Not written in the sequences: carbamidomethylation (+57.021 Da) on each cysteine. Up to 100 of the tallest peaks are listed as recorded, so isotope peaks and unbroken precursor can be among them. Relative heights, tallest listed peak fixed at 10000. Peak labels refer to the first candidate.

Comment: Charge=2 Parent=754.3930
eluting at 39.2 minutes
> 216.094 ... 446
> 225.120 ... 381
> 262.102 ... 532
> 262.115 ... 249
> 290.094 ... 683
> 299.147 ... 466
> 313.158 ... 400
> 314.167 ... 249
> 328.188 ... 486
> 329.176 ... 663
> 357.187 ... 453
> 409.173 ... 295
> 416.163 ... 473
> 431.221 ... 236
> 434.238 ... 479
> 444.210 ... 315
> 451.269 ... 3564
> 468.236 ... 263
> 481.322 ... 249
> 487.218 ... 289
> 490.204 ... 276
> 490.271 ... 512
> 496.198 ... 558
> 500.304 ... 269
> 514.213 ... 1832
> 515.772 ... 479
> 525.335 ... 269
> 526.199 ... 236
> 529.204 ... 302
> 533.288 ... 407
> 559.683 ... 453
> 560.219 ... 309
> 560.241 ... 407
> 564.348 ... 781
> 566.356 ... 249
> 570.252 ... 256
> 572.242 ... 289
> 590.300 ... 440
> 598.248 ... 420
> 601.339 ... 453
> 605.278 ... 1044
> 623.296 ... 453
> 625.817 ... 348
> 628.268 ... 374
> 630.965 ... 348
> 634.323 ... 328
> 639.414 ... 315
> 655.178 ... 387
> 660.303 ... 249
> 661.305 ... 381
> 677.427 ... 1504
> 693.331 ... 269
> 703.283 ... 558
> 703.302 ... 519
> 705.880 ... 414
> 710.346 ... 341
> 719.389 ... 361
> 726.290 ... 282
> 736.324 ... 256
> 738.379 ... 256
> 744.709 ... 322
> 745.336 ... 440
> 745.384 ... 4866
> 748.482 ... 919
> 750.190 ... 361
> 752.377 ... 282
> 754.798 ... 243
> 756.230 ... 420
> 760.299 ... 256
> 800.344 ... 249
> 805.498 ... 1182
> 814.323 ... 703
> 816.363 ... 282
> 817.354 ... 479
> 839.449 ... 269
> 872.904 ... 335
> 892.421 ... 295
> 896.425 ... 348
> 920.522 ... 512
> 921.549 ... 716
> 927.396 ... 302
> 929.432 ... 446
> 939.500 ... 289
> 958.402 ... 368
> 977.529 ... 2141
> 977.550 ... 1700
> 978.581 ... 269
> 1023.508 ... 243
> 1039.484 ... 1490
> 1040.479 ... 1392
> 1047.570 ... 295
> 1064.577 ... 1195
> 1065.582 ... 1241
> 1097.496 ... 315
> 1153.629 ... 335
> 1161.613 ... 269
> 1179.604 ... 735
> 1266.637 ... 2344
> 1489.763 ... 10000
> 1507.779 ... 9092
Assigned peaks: 451.269 y3; 564.348 y4; 677.427 y5; 748.482 y6; 805.498 y7; 920.522 y8; 977.550 y9; 1064.577 y10; 1179.604 y11; 590.300 y11^2; 1266.637 y12; 329.176 b3; 444.210 b4; 703.283 b7; 760.299 b8; 434.238 y3-NH3; 1047.570 y10-NH3; 1161.613 y11-H2O; 225.120 b2-NH3; 514.213 b5-NH3; 570.252 b6-H2O; 814.323 b9-NH3; 927.396 b10-NH3; 745.384 precursor-H2O^2; 1507.779 precursor; 1065.582 y10+i
Call: QISDSGN(+0.98)GALIYLR
Chance of being right: 0.99
Explained intensity: 47% | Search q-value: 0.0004 | Protein: Multifunctional fusion protein (ribA, A0A0H3C6U2) | Location: 278-291 | Measured neutral mass: 1506.771 Da

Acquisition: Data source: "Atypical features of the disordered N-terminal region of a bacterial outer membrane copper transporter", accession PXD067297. The biological source of the sample is Caulobacter vibrioides NA1000. Sample conditions: strain: NA1000; medium: PYE. Protein digestion was performed with trypsin. Instrument = timsTOF Pro.